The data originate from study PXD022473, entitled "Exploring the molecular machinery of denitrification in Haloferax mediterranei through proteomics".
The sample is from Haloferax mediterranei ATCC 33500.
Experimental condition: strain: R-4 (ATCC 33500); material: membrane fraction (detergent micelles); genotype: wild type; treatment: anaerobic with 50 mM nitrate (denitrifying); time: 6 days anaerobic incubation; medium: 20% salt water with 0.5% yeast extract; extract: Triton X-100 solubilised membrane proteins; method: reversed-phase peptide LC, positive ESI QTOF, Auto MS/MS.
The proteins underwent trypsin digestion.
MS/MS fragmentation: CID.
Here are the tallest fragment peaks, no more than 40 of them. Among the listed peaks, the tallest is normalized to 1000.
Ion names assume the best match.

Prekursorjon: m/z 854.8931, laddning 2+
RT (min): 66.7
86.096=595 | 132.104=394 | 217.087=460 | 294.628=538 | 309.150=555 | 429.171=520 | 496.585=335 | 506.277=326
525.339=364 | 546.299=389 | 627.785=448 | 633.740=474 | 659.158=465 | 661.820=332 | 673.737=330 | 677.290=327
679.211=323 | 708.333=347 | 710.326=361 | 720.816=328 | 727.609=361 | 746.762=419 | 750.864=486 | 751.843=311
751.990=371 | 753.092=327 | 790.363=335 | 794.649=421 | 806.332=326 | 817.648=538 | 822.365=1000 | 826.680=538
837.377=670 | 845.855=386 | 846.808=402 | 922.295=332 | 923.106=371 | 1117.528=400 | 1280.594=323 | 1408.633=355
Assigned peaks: 86.096 [immonium L/I] | 429.171 [b4] | 627.785 [b11(2+)] | 1117.528 [y9] | 1280.594 [y10]
Top candidate: NGEQYNLHIGQC[+57.0215]IY
Match probability: 50%
Close rivals: none of these, 50%
Precursor neutral mass: 1707.772 Da